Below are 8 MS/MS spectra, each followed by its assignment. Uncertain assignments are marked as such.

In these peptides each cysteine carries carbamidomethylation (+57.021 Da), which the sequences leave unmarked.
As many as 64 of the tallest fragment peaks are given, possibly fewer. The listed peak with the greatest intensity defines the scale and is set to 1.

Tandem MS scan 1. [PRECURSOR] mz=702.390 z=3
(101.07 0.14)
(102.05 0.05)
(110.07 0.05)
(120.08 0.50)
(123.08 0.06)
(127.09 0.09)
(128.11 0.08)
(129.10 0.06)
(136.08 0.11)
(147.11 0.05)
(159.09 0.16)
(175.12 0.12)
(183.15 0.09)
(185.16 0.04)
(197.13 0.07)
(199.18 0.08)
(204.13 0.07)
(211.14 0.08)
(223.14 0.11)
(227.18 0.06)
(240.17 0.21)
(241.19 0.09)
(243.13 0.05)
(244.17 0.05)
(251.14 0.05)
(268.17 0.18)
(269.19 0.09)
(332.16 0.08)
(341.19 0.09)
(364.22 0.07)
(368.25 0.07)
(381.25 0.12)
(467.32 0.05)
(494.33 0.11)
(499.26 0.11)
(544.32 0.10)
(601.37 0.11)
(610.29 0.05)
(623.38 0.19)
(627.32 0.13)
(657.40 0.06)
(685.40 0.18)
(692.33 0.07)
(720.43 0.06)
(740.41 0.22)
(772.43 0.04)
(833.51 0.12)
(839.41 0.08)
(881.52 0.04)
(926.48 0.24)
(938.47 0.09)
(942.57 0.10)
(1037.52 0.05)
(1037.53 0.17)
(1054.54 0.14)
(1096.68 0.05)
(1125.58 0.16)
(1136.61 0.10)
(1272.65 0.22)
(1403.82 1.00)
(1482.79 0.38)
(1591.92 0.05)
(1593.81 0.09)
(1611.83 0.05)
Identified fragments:
- 101.07: Imm-Q
- 102.05: Imm-E
- 110.07: Imm-H
- 120.08: Imm-F
- 127.09: a1
- 129.10: y1-H2O
- 147.11: y1
- 159.09: Imm-W
- 183.15: int(PI-CO)
- 199.18: int(IL-CO)
- 204.13: y2
- 211.14: int(PI)
- 227.18: int(IL)
- 240.17: a2
- 243.13: int(IE)
- 251.14: b2-NH3
- 268.17: b2
- 341.19: y3
- 364.22: b3-NH3
- 381.25: b3
- 494.33: b4
- 499.26: y5
- 610.29: y6-NH3
- 623.38: b5
- 627.32: y6
- 720.43: b6
- 740.41: y7
- 833.51: b7
- 926.48: y8
- 1037.52: y9-NH3
- 1054.54: y9
- 1125.58: y10
- 1272.65: y11
- 1482.79: y13
- 1593.81: y14-H2O
- 1611.83: y14
Suggested sequence: [Delta:H(2)C(2)]-QILIEPIFAQWIQSAHGK (confidence 85%); or something else (confidence 15%)

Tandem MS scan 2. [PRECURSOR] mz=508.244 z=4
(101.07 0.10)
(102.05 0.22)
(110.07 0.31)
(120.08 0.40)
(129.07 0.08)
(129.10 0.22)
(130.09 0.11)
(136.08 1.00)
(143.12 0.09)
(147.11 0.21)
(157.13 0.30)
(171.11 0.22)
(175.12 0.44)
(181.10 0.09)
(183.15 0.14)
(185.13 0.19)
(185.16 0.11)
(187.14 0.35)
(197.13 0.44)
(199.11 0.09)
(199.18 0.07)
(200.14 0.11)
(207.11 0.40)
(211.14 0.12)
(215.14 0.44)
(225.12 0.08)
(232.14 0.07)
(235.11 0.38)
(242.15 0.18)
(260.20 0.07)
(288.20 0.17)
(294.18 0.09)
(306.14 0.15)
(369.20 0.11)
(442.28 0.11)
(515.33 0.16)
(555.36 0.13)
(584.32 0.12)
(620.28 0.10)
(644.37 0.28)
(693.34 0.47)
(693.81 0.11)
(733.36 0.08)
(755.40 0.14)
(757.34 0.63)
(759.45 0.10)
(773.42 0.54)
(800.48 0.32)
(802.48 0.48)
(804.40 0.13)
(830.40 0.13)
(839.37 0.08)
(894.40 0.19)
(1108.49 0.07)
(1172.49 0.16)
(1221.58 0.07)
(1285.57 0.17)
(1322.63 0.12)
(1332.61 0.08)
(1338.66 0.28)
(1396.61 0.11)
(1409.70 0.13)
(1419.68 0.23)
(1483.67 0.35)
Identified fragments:
- 110.07: Imm-H
- 136.08: Imm-Y
- 175.12: y1
- 207.11: a2
- 232.14: y2
- 235.11: b2
- 242.15: int(ALG)
- 306.14: b3
- 369.20: y3
- 693.34: y7-CH4SO
- 693.81: y12^2
- 757.34: y7
- 830.40: y8-CH4SO
- 894.40: y8
- 1108.49: y10-CH4SO
- 1172.49: y10
- 1221.58: y11-CH4SO
- 1285.57: y11
- 1322.63: y12-CH4SO
- 1419.68: y13-CH4SO
- 1483.67: y13
Suggested sequence: YAALGAPTLYDHPGSM[Oxidation]HGR (confidence 60%); or YAALGAPTLYDHP[Oxidation]GSMHGR (confidence 10%); or something else (confidence 30%)

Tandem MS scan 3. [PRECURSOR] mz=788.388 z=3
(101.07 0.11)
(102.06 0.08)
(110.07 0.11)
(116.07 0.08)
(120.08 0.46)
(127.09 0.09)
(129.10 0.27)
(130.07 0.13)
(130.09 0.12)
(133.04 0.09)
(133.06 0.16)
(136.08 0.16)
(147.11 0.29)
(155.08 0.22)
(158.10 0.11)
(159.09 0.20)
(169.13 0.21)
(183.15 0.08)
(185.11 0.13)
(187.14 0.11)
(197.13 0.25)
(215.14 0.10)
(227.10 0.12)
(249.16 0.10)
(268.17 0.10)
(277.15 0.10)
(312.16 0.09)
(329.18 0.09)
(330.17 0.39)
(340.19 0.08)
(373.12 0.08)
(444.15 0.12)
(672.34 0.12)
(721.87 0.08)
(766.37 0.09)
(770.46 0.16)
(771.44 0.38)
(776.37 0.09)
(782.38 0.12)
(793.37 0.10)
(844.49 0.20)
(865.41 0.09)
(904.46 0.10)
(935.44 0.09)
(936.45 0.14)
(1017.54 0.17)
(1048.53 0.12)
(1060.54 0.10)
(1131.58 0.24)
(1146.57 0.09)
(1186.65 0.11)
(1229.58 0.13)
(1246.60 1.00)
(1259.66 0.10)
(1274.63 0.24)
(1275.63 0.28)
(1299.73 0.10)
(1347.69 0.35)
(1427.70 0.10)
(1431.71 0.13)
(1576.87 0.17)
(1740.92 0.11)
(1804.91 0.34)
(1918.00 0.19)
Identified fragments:
- 102.06: Imm-E
- 129.10: y1-H2O
- 130.09: y1-NH3
- 133.04: a1
- 147.11: y1
- 159.09: Imm-W
- 373.12: b3
- 444.15: b4
- 904.46: y7
- 1017.54: y8
- 1146.57: y9
- 1259.66: y10
- 1431.71: y12
- 1740.92: y15-CH4SO
- 1804.91: y15
- 1918.00: y16
Suggested sequence: CPDALLM[Oxidation]LGDLELKNDDWVK with an M+2 precursor (confidence 99%)

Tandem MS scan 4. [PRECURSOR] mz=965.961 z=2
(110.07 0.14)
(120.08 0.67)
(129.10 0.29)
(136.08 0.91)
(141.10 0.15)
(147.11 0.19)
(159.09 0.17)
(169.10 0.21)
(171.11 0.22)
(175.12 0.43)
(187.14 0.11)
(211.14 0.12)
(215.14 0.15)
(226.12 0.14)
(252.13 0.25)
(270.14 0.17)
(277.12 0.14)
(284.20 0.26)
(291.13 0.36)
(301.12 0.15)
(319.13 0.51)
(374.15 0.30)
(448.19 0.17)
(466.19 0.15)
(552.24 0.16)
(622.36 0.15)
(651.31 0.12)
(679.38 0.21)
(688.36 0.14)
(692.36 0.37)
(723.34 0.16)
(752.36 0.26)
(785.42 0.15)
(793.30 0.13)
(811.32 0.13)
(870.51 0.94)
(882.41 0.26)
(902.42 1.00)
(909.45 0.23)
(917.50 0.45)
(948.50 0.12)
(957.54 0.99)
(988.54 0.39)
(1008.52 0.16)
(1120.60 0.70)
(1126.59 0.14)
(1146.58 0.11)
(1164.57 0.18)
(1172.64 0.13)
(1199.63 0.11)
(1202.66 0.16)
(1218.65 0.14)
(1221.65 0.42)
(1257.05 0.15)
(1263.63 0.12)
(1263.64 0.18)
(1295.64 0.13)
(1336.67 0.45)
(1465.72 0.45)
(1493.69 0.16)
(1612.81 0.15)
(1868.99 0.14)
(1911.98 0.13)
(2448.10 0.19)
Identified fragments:
- 120.08: Imm-F
- 136.08: Imm-Y
- 175.12: y1
- 187.14: int(TI-CO)
- 215.14: int(TI)
- 277.12: int(FE)
- 291.13: a2
- 301.12: b2-H2O
- 319.13: b2
- 448.19: b3-H2O
- 466.19: b3
- 793.30: b6-H2O
- 811.32: b6
- 870.51: y8
- 957.54: y9
- 1120.60: y10
- 1221.65: y11
- 1336.67: y12
- 1465.72: y13
Suggested sequence: [Acetyl]-EFFEDTYSPTIEAALR (confidence 70%); or something else (confidence 30%)

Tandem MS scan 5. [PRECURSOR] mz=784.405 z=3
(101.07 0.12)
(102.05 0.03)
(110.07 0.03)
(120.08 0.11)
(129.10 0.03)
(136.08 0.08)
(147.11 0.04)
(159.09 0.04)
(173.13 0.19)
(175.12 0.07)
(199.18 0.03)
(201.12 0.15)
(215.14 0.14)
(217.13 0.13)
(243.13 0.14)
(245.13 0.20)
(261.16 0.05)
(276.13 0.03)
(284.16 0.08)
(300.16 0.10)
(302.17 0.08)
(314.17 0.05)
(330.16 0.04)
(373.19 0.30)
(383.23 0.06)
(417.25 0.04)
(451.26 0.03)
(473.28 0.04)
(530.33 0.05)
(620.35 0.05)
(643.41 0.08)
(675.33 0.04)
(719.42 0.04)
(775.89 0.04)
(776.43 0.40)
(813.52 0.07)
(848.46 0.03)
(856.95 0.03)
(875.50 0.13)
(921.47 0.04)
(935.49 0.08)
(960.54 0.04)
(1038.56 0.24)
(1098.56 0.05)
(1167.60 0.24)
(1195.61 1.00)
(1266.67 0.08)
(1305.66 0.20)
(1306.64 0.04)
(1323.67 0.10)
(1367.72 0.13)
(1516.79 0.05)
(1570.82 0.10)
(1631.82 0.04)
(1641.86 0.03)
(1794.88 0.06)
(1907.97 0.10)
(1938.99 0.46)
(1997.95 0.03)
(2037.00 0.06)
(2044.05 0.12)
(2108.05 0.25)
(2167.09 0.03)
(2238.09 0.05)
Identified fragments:
- 101.07: Imm-Q
- 102.05: Imm-E
- 110.07: Imm-H
- 136.08: Imm-Y
- 175.12: y1
- 215.14: a2
- 243.13: b2
- 314.17: b3
- 417.25: y3
- 530.33: y4
- 643.41: y5
- 813.52: y7
- 1516.79: y12
- 1631.82: y13
- 1794.88: y14
- 1907.97: y15
- 2037.00: y16
- 2044.05: y17-CH4SO
- 2108.05: y17
Suggested sequence: LEAELYDHQYQM[Oxidation]GLLILER with an M+1 precursor (confidence 90%)

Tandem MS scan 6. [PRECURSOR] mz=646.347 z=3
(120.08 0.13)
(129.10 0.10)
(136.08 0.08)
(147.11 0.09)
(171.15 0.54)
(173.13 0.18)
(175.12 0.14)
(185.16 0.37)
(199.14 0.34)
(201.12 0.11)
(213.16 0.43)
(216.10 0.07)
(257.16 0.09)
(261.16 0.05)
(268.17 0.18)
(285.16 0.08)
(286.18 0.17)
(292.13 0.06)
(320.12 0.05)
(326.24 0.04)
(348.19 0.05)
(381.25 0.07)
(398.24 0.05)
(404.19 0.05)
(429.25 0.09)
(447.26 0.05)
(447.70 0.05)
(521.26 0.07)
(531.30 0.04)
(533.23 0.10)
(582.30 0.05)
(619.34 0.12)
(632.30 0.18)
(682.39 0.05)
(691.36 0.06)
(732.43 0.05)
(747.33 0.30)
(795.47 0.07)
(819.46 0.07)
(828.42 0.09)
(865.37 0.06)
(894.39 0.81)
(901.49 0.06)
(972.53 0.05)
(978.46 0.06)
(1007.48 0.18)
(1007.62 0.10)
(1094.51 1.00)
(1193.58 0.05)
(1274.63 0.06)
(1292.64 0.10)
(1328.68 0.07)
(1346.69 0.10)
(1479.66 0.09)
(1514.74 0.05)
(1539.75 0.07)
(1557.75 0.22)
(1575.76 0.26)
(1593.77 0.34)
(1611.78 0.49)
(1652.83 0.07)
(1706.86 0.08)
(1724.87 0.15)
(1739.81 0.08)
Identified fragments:
- 120.08: Imm-F
- 129.10: y1-H2O
- 147.11: y1
- 216.10: b2
- 261.16: y2
- 348.19: y3
- 429.25: y4-H2O
- 447.26: y4
- 619.34: y6
- 732.43: y7
- 819.46: y8
- 901.49: b9
- 1328.68: y14-H2O
- 1346.69: y14
Suggested sequence: NTIFLPSAGSQSLATVSNK with an M+2 precursor (confidence 90%)

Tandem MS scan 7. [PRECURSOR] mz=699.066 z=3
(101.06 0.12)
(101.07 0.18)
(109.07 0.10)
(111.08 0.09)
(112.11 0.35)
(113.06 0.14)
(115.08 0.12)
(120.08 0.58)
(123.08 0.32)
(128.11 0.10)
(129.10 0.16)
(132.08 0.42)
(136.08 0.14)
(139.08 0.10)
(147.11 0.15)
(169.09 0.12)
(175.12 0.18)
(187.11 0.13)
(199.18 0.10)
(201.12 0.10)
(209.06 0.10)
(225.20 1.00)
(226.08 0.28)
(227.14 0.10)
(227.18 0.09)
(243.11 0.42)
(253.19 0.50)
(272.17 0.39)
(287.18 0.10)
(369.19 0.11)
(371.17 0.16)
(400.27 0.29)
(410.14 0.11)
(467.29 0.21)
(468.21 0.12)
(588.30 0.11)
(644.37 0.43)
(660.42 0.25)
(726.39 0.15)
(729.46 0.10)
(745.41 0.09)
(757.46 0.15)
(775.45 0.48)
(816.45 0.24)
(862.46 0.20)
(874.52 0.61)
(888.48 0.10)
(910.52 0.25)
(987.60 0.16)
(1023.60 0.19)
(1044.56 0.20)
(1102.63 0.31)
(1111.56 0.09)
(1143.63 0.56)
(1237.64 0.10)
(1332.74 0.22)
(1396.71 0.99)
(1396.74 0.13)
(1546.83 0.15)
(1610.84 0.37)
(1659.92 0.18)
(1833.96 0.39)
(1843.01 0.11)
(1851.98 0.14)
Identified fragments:
- 112.11: a1
- 129.10: y1-H2O
- 136.08: Imm-Y
- 147.11: y1
- 225.20: a2
- 253.19: b2
- 726.39: y7
- 888.48: b8
- 910.52: y9
- 1023.60: y10
- 1843.01: y18
Suggested sequence: [Delta:H(2)C(2)]-LIYTNSGLAILALASNAVHK (confidence 35%); or something else (confidence 65%)

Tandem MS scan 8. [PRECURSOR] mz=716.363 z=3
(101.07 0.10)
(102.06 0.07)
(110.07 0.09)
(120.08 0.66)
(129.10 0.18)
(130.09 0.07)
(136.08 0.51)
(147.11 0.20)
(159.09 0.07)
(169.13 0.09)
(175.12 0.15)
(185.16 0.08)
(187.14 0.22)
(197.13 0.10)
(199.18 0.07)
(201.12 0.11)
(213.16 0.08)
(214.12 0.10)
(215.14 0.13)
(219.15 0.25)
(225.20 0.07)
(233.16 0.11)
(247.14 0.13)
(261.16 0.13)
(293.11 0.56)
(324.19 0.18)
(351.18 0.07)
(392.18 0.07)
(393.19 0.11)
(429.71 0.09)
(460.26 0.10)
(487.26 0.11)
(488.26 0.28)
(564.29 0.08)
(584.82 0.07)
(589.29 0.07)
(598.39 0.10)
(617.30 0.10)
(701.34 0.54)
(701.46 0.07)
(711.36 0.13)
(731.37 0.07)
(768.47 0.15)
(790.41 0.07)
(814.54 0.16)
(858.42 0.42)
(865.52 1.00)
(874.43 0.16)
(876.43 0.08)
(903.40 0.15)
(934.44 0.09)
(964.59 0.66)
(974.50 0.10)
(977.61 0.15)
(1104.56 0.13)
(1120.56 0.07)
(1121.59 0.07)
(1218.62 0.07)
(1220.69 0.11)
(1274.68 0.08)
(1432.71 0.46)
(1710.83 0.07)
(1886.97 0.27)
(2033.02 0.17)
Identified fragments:
- 102.06: Imm-E
- 129.10: y1-H2O
- 130.09: y1-NH3
- 147.11: y1
- 187.14: a2
- 197.13: b2-H2O
- 215.14: b2
- 351.18: y7^2
- 701.34: y7
- 903.40: y9
Suggested sequence: TIGSSSELLEIISDPPSGSEK with an M+1 precursor (confidence 60%); or something else (confidence 40%)

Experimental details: The sample derives from Nicotiana benthamiana. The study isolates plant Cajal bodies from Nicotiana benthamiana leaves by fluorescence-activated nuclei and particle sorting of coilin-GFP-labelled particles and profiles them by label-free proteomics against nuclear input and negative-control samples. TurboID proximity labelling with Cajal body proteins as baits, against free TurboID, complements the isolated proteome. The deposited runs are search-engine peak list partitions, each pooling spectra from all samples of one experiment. Proteins were subjected to digestion with trypsin. Processing: isotope clusters collapsed and converted to charge 1; other peaks left as measured.